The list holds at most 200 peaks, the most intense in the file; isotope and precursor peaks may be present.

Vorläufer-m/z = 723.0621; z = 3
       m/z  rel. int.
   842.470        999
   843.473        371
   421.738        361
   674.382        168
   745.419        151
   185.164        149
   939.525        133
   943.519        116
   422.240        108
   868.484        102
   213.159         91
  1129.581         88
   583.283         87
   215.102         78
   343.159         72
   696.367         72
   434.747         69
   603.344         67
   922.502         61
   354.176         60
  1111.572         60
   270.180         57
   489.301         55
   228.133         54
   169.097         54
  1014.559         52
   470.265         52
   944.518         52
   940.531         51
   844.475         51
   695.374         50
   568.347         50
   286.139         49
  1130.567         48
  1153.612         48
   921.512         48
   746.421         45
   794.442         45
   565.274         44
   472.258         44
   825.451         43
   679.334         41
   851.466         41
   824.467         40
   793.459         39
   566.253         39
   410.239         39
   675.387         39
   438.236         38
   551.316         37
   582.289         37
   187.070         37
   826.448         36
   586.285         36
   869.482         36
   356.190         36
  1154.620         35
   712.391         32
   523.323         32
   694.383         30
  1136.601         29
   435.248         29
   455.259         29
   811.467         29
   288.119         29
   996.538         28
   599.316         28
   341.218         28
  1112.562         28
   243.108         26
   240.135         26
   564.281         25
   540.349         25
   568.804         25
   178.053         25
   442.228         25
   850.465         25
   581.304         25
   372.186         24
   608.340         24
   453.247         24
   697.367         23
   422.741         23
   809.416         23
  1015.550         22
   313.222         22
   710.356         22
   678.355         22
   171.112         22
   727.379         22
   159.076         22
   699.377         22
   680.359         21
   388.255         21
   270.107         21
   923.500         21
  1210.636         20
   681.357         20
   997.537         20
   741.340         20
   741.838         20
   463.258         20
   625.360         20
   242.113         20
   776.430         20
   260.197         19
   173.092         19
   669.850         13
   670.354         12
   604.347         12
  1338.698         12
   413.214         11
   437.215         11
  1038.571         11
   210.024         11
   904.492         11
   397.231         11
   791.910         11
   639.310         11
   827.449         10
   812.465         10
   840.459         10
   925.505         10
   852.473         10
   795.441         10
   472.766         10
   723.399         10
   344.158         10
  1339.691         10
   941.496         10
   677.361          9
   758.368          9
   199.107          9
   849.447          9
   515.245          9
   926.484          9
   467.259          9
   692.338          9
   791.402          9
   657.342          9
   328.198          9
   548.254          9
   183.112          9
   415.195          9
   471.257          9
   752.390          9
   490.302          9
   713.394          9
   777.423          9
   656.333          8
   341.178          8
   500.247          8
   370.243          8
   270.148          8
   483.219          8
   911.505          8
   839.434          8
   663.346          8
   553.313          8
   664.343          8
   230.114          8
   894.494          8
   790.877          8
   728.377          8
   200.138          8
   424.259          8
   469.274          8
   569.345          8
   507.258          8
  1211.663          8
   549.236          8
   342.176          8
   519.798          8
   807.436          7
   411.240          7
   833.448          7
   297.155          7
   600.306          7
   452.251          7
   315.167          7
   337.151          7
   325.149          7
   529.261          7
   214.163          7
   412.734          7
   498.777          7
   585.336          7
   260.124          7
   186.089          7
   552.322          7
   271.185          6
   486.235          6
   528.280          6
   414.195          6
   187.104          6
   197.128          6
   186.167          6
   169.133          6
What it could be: {"LVGANLGSVGAVDATPAANTQIK": "secure"}
PTMs: none
Chemical formula: C93H159N27O32
Calculated monoisotopic mass: 2166.1644 Da
Error: +0.0 ppm
Bond coverage: 20 of 22
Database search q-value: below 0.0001
Source protein: Secreted protein (RAM_03835, A0A9R0NRF1)
Protein positions: 139-161
Protein's organism: Amycolatopsis mediterranei
Observed mass: 2166.164 Da
Residues the ladder does not order: L1-V2, I22-K23
Explained peaks: {"842.470": "y8", "843.473": "y8+i", "421.738": "y8^2", "674.382": "y6", "745.419": "y7", "185.164": "a2", "939.525": "b11", "943.519": "y9", "422.240": "y8^2+i", "868.484": "b10", "213.159": "b2", "1129.581": "y11", "583.283": "int(PAANTQ)", "215.102": "int(VD)", "343.159": "int(GAVD)", "603.344": "y5", "922.502": "b11-NH3", "354.176": "int(PAAN)", "1111.572": "y11-H2O", "270.180": "b3", "489.301": "y4", "228.133": "int(NL)", "169.097": "int(PA)", "1014.559": "y10", "944.518": "y9+i", "940.531": "b11+i", "844.475": "y8+2i", "695.374": "b8-NH3", "568.347": "b6", "286.139": "int(AVD)", "1153.612": "b13", "921.512": "b11-H2O", "746.421": "y7+i", "794.442": "b9-NH3", "472.258": "y9^2", "825.451": "y8-NH3", "851.466": "b10-NH3", "824.467": "y8-H2O", "793.459": "b9-H2O", "675.387": "y6+i", "438.236": "b5-NH3", "551.316": "b6-NH3", "187.070": "int(DA)", "826.448": "y8-NH3+i", "869.482": "b10+i", "356.190": "int(GANL)", "1154.620": "b13+i", "712.391": "b8", "694.383": "b8-H2O", "1136.601": "b13-NH3", "455.259": "b5", "811.467": "b9", "288.119": "int(DAT)", "996.538": "y10-H2O", "341.218": "b4", "243.108": "int(GAN)", "240.135": "int(PAA)", "540.349": "a6", "850.465": "b10-H2O", "372.186": "int(NLGS)", "608.340": "b7-NH3", "422.741": "y8^2+2i", "313.222": "a4", "171.112": "int(LG)", "159.076": "int(DA-CO)", "388.255": "y3", "270.107": "int(DAT-H2O)", "923.500": "b11-NH3+i", "1210.636": "y12-H2O", "997.537": "y10-H2O+i", "463.258": "y9-H2O^2", "625.360": "b7", "260.197": "y2", "173.092": "int(AT)", "669.850": "y14-H2O^2", "670.354": "y14-H2O^2+i", "604.347": "y5+i", "1338.698": "y14-H2O", "791.910": "y17-NH3^2", "827.449": "y8-NH3+2i", "812.465": "b9+i", "925.505": "y9-H2O", "852.473": "b10-NH3+i", "795.441": "b9-NH3+i", "344.158": "int(NTQ)", "1339.691": "y14-H2O+i", "199.107": "int(TP)", "926.484": "y9-NH3", "415.195": "int(ANTQ)", "490.302": "y4+i", "713.394": "b8+i", "370.243": "y3-H2O", "230.114": "int(TQ)", "200.138": "int(NL-CO)", "569.345": "b6+i", "342.176": "int(VGAN)", "315.167": "int(SVGA)", "214.163": "b2+i", "412.734": "y8-H2O^2", "498.777": "y10-H2O^2", "585.336": "y5-H2O", "186.089": "int(AN)", "552.322": "b6-NH3+i", "271.185": "b3+i", "186.167": "a2+i"}

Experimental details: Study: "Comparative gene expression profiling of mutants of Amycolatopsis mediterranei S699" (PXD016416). Species: Amycolatopsis mediterranei S699. Cells lysed in SDS/DTT buffer with heat-freeze cycles and bead beating, acetone/TCA precipitation, trypsin digestion (in-solution or in-gel), nanoLC C18 reversed-phase with data-dependent MS/MS on an Orbitrap. Conditions of this sample: material: cells. Digest: trypsin. Measurements were performed with Q Exactive as the instrument.